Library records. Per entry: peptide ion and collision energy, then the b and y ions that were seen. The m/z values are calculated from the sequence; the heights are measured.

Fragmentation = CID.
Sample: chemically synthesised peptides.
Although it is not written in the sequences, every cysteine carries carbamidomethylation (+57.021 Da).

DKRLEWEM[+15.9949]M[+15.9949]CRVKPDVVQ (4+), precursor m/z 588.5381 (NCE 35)
Mz=244.129 | y=1.6 | label=b2
Mz=246.145 | y=3.0 | label=y2
Mz=257.161 | y=0.4 | label=b4²⁺
Mz=276.817 | y=0.2 | label=b6³⁺
Mz=314.191 | y=0.7 | label=y8³⁺
Mz=319.831 | y=0.2 | label=b7³⁺
Mz=321.682 | y=1.2 | label=b5²⁺
Mz=343.198 | y=0.8 | label=y6²⁺
Mz=345.213 | y=0.5 | label=y3
Mz=367.534 | y=0.1 | label=y9³⁺
Mz=400.230 | y=0.9 | label=b3
Mz=414.722 | y=1.2 | label=b6²⁺
Mz=416.546 | y=0.5 | label=y10³⁺
Mz=460.240 | y=0.8 | label=y4
Mz=465.558 | y=1.0 | label=y11³⁺
Mz=470.782 | y=0.6 | label=y8²⁺
Mz=471.198 | y=0.6 | label=b10³⁺
Mz=479.243 | y=3.5 | label=b7²⁺
Mz=508.572 | y=1.3 | label=y12³⁺
Mz=513.314 | y=1.8 | label=b4
Mz=523.232 | y=5.8 | label=b11³⁺
Mz=552.761 | y=23.0 | label=b8²⁺
Mz=556.255 | y=4.1 | label=b12³⁺
Mz=557.293 | y=6.6 | label=y5
Mz=570.598 | y=8.9 | label=y13³⁺
Mz=598.953 | y=3.5 | label=b13³⁺
Mz=613.613 | y=0.1 | label=y14³⁺
Mz=624.315 | y=1.9 | label=y10²⁺
Mz=626.278 | y=2.2 | label=b9²⁺
Mz=631.304 | y=3.0 | label=b14³⁺
Mz=642.357 | y=4.2 | label=b5
Mz=669.646 | y=9.7 | label=b15³⁺
Mz=685.388 | y=1.9 | label=y6
Mz=697.833 | y=16.4 | label=y11²⁺
Mz=702.669 | y=29.5 | label=b16³⁺
Mz=703.341 | y=24.7 | label=y16³⁺
Mz=735.692 | y=100.0 | label=b17³⁺
Mz=746.039 | y=19.6 | label=y17³⁺
Mz=762.354 | y=3.9 | label=y12²⁺
Mz=784.344 | y=1.7 | label=b11²⁺
Mz=784.456 | y=1.7 | label=y7
Mz=828.436 | y=1.7 | label=b6
Mz=833.879 | y=6.4 | label=b12²⁺
Mz=855.394 | y=3.4 | label=y13²⁺
Mz=897.926 | y=5.4 | label=b13²⁺
Mz=919.915 | y=0.5 | label=y14²⁺
Mz=940.557 | y=0.4 | label=y8
Mz=946.452 | y=0.4 | label=b14²⁺
Mz=957.479 | y=1.4 | label=b7
Mz=976.457 | y=0.4 | label=y15²⁺
Mz=1003.966 | y=2.7 | label=b15²⁺
Mz=1053.500 | y=1.0 | label=b16²⁺
Mz=1054.508 | y=1.4 | label=y16²⁺
Mz=1100.588 | y=0.1 | label=y9
Mz=1104.514 | y=0.1 | label=b8
Mz=1247.624 | y=0.1 | label=y10
Mz=1251.550 | y=0.1 | label=b9

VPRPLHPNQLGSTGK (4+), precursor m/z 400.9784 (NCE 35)
Mz=147.113 | y=0.6 | label=y1
Mz=153.095 | y=0.2 | label=y3²⁺
Mz=196.611 | y=0.9 | label=y4²⁺
Mz=204.134 | y=1.0 | label=y2
Mz=234.147 | y=0.1 | label=b6³⁺
Mz=266.498 | y=0.1 | label=b7³⁺
Mz=281.663 | y=2.6 | label=y6²⁺
Mz=282.187 | y=2.6 | label=b5²⁺
Mz=304.512 | y=0.9 | label=b8³⁺
Mz=305.182 | y=2.6 | label=y3
Mz=345.693 | y=0.8 | label=y7²⁺
Mz=347.198 | y=22.2 | label=b9³⁺
Mz=350.716 | y=7.6 | label=b6²⁺
Mz=353.230 | y=1.1 | label=b3
Mz=384.544 | y=2.3 | label=y11³⁺
Mz=384.893 | y=20.9 | label=b10³⁺
Mz=392.214 | y=100.0 | label=y4
Mz=432.911 | y=4.1 | label=b12³⁺
Mz=449.235 | y=30.0 | label=y5
Mz=450.282 | y=8.7 | label=b4
Mz=451.241 | y=3.1 | label=y9²⁺
Mz=456.264 | y=3.5 | label=b8²⁺
Mz=485.600 | y=1.3 | label=b14³⁺
Mz=501.279 | y=2.0 | label=y14³⁺
Mz=520.293 | y=64.5 | label=b9²⁺
Mz=562.320 | y=2.9 | label=y6
Mz=563.366 | y=1.1 | label=b5
Mz=576.835 | y=5.2 | label=b10²⁺
Mz=605.346 | y=2.9 | label=b11²⁺
Mz=648.862 | y=0.3 | label=b12²⁺
Mz=700.425 | y=0.3 | label=b6

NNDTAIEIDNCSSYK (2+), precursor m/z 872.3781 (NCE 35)
Mz=310.176 | y=3.1 | label=y2
Mz=344.120 | y=4.0 | label=b3
Mz=397.208 | y=4.7 | label=y3
Mz=437.174 | y=0.5 | label=y7²⁺
Mz=445.168 | y=4.8 | label=b4
Mz=484.240 | y=6.1 | label=y4
Mz=516.205 | y=11.5 | label=b5
Mz=558.237 | y=1.7 | label=y9²⁺
Mz=629.289 | y=16.6 | label=b6
Mz=644.271 | y=8.7 | label=y5
Mz=650.298 | y=1.0 | label=y11²⁺
Mz=758.314 | y=31.8 | label=y6
Mz=758.332 | y=31.8 | label=b7
Mz=758.335 | y=31.8 | label=y13²⁺
Mz=815.357 | y=3.5 | label=y14²⁺
Mz=873.341 | y=0.2 | label=y7
Mz=986.425 | y=50.8 | label=y8
Mz=986.443 | y=50.8 | label=b9
Mz=1100.485 | y=2.8 | label=b10
Mz=1115.467 | y=100.0 | label=y9
Mz=1228.551 | y=43.3 | label=y10
Mz=1260.516 | y=4.0 | label=b11
Mz=1299.589 | y=17.5 | label=y11
Mz=1347.548 | y=3.4 | label=b12
Mz=1400.636 | y=11.6 | label=y12
Mz=1434.580 | y=2.0 | label=b13
Mz=1515.663 | y=6.9 | label=y13
Mz=1597.643 | y=2.7 | label=b14
Mz=1629.706 | y=0.1 | label=y14

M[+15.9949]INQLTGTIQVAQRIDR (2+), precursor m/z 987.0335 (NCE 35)
Mz=290.146 | y=3.3 | label=y2
Mz=375.170 | y=1.5 | label=b3
Mz=403.230 | y=4.8 | label=y3
Mz=493.281 | y=1.9 | label=y8²⁺
Mz=503.228 | y=3.9 | label=b4
Mz=559.331 | y=5.2 | label=y4
Mz=600.346 | y=4.3 | label=y10²⁺
Mz=616.312 | y=5.2 | label=b5
Mz=628.857 | y=12.3 | label=y11²⁺
Mz=679.381 | y=10.4 | label=y12²⁺
Mz=687.390 | y=4.2 | label=y5
Mz=717.360 | y=6.8 | label=b6
Mz=735.923 | y=16.3 | label=y13²⁺
Mz=758.427 | y=7.2 | label=y6
Mz=774.381 | y=4.2 | label=b7
Mz=785.922 | y=7.6 | label=b14²⁺
Mz=799.952 | y=10.7 | label=y14²⁺
Mz=842.464 | y=5.1 | label=b15²⁺
Mz=856.974 | y=17.2 | label=y15²⁺
Mz=857.495 | y=13.1 | label=y7
Mz=875.429 | y=6.5 | label=b8
Mz=899.978 | y=6.5 | label=b16²⁺
Mz=913.516 | y=20.8 | label=y16²⁺
Mz=988.513 | y=0.7 | label=b9
Mz=1098.638 | y=7.8 | label=y9
Mz=1199.686 | y=3.0 | label=y10
Mz=1215.640 | y=5.4 | label=b11
Mz=1256.707 | y=7.2 | label=y11
Mz=1286.677 | y=4.2 | label=b12
Mz=1357.755 | y=7.5 | label=y12
Mz=1414.736 | y=2.0 | label=b13
Mz=1470.839 | y=4.3 | label=y13
Mz=1570.837 | y=4.5 | label=b14
Mz=1598.897 | y=2.1 | label=y14
Mz=1683.921 | y=6.5 | label=b15
Mz=1798.948 | y=100.0 | label=b16

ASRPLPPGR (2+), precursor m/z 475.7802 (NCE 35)
Mz=159.076 | y=1.7 | label=b2
Mz=175.119 | y=7.8 | label=y1
Mz=213.627 | y=1.0 | label=y4²⁺
Mz=232.140 | y=0.8 | label=y2
Mz=263.161 | y=0.8 | label=b5²⁺
Mz=270.169 | y=2.7 | label=y5²⁺
Mz=311.687 | y=9.1 | label=b6²⁺
Mz=315.178 | y=34.2 | label=b3
Mz=318.695 | y=2.2 | label=y6²⁺
Mz=329.193 | y=3.8 | label=y3
Mz=360.214 | y=1.5 | label=b7²⁺
Mz=388.724 | y=9.9 | label=b8²⁺
Mz=396.746 | y=5.5 | label=y7²⁺
Mz=412.230 | y=4.0 | label=b4
Mz=426.246 | y=28.0 | label=y4
Mz=440.262 | y=7.9 | label=y8²⁺
Mz=525.314 | y=25.1 | label=b5
Mz=539.330 | y=4.9 | label=y5
Mz=622.367 | y=5.9 | label=b6
Mz=636.383 | y=100.0 | label=y6
Mz=719.420 | y=1.0 | label=b7
Mz=776.441 | y=18.1 | label=b8
Mz=792.484 | y=0.1 | label=y7

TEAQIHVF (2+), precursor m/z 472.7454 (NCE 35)
Mz=166.086 | y=3.7 | label=y1
Mz=231.098 | y=43.7 | label=b2
Mz=258.152 | y=0.1 | label=y4²⁺
Mz=265.155 | y=4.3 | label=y2
Mz=302.135 | y=7.6 | label=b3
Mz=322.182 | y=0.1 | label=y5²⁺
Mz=340.672 | y=2.5 | label=b6²⁺
Mz=357.700 | y=2.5 | label=y6²⁺
Mz=390.206 | y=9.3 | label=b7²⁺
Mz=402.214 | y=13.8 | label=y3
Mz=422.222 | y=1.1 | label=y7²⁺
Mz=430.193 | y=6.2 | label=b4
Mz=515.298 | y=14.0 | label=y4
Mz=543.277 | y=4.8 | label=b5
Mz=643.356 | y=11.9 | label=y5
Mz=680.336 | y=7.1 | label=b6
Mz=714.393 | y=100.0 | label=y6
Mz=779.405 | y=8.1 | label=b7
Mz=843.436 | y=1.6 | label=y7

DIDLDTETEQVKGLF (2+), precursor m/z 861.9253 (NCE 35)
Mz=279.170 | y=0.9 | label=y2
Mz=336.192 | y=1.8 | label=y3
Mz=344.145 | y=4.0 | label=b3
Mz=457.229 | y=2.7 | label=b4
Mz=461.256 | y=0.5 | label=y8²⁺
Mz=464.287 | y=16.2 | label=y4
Mz=563.355 | y=5.2 | label=y5
Mz=572.256 | y=2.7 | label=b5
Mz=576.301 | y=0.6 | label=y10²⁺
Mz=633.814 | y=0.8 | label=y11²⁺
Mz=673.304 | y=4.3 | label=b6
Mz=690.356 | y=2.2 | label=y12²⁺
Mz=691.414 | y=5.4 | label=y6
Mz=694.333 | y=3.3 | label=b12²⁺
Mz=722.844 | y=64.2 | label=b13²⁺
Mz=747.870 | y=3.5 | label=y13²⁺
Mz=779.386 | y=100.0 | label=b14²⁺
Mz=802.346 | y=6.0 | label=b7
Mz=804.412 | y=4.4 | label=y14²⁺
Mz=820.456 | y=5.5 | label=y7
Mz=903.394 | y=2.9 | label=b8
Mz=921.504 | y=6.7 | label=y8
Mz=1032.437 | y=5.9 | label=b9
Mz=1050.547 | y=3.8 | label=y9
Mz=1151.594 | y=5.1 | label=y10
Mz=1160.495 | y=5.2 | label=b10
Mz=1259.564 | y=22.0 | label=b11
Mz=1266.621 | y=4.9 | label=y11
Mz=1379.705 | y=1.2 | label=y12
Mz=1387.659 | y=3.9 | label=b12
Mz=1444.680 | y=12.5 | label=b13
Mz=1494.732 | y=0.7 | label=y13
Mz=1557.764 | y=1.9 | label=b14

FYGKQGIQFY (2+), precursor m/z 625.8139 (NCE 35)
Mz=182.081 | y=2.5 | label=y1
Mz=311.139 | y=23.0 | label=b2
Mz=329.150 | y=37.2 | label=y2
Mz=341.171 | y=0.8 | label=b6²⁺
Mz=368.160 | y=6.2 | label=b3
Mz=442.237 | y=0.5 | label=y7²⁺
Mz=457.208 | y=15.5 | label=y3
Mz=461.743 | y=11.2 | label=b8²⁺
Mz=470.748 | y=3.6 | label=y8²⁺
Mz=496.255 | y=7.5 | label=b4
Mz=535.277 | y=36.6 | label=b9²⁺
Mz=552.280 | y=18.9 | label=y9²⁺
Mz=570.292 | y=1.4 | label=y4
Mz=681.336 | y=3.3 | label=b6
Mz=755.372 | y=9.6 | label=y6
Mz=794.420 | y=42.1 | label=b7
Mz=883.467 | y=3.9 | label=y7
Mz=922.478 | y=58.2 | label=b8
Mz=940.489 | y=100.0 | label=y8
Mz=1069.547 | y=7.5 | label=b9
Mz=1103.552 | y=2.3 | label=y9

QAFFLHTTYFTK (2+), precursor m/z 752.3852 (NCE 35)
Mz=248.160 | y=1.6 | label=y2
Mz=347.171 | y=3.7 | label=b3
Mz=395.229 | y=3.5 | label=y3
Mz=423.219 | y=1.7 | label=b7²⁺
Mz=449.227 | y=4.1 | label=y7²⁺
Mz=494.240 | y=1.9 | label=b4
Mz=505.769 | y=2.0 | label=y8²⁺
Mz=558.292 | y=4.4 | label=y4
Mz=579.303 | y=3.6 | label=y9²⁺
Mz=607.324 | y=2.5 | label=b5
Mz=628.809 | y=1.6 | label=b10²⁺
Mz=652.837 | y=14.8 | label=y10²⁺
Mz=659.340 | y=6.3 | label=y5
Mz=679.332 | y=2.6 | label=b11²⁺
Mz=688.356 | y=6.1 | label=y11²⁺
Mz=744.383 | y=100.0 | label=b6
Mz=760.388 | y=9.3 | label=y6
Mz=845.430 | y=2.2 | label=b7
Mz=897.446 | y=24.7 | label=y7
Mz=946.478 | y=1.8 | label=b8
Mz=1010.531 | y=10.3 | label=y8
Mz=1109.542 | y=2.4 | label=b9
Mz=1157.599 | y=10.9 | label=y9
Mz=1256.610 | y=2.9 | label=b10
Mz=1304.667 | y=8.1 | label=y10
Mz=1357.658 | y=2.6 | label=b11
Mz=1375.704 | y=1.5 | label=y11

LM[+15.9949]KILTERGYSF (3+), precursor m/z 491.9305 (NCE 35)
Mz=166.086 | y=13.2 | label=y1
Mz=195.114 | y=0.1 | label=b3²⁺
Mz=251.657 | y=0.2 | label=b4²⁺
Mz=253.118 | y=8.5 | label=y2
Mz=261.127 | y=3.6 | label=b2
Mz=308.199 | y=2.2 | label=b5²⁺
Mz=315.156 | y=0.3 | label=y5²⁺
Mz=358.722 | y=1.6 | label=b6²⁺
Mz=379.677 | y=0.2 | label=y6²⁺
Mz=389.222 | y=1.0 | label=b3
Mz=416.182 | y=0.7 | label=y3
Mz=423.244 | y=0.7 | label=b7²⁺
Mz=430.201 | y=1.7 | label=y7²⁺
Mz=473.203 | y=1.1 | label=y4
Mz=486.743 | y=0.1 | label=y8²⁺
Mz=501.294 | y=3.1 | label=b8²⁺
Mz=502.306 | y=2.5 | label=b4
Mz=529.805 | y=2.2 | label=b9²⁺
Mz=543.285 | y=0.4 | label=y9²⁺
Mz=607.332 | y=9.8 | label=y10²⁺
Mz=611.337 | y=31.4 | label=b10²⁺
Mz=615.390 | y=2.6 | label=b5
Mz=629.304 | y=2.2 | label=y5
Mz=654.853 | y=100.0 | label=b11²⁺
Mz=680.850 | y=10.3 | label=y11²⁺
Mz=716.438 | y=0.4 | label=b6
Mz=758.347 | y=3.3 | label=y6
Mz=845.480 | y=0.2 | label=b7
Mz=859.394 | y=4.7 | label=y7
Mz=972.479 | y=0.5 | label=y8
Mz=1001.581 | y=0.1 | label=b8
Mz=1058.603 | y=0.1 | label=b9
Mz=1085.563 | y=0.3 | label=y9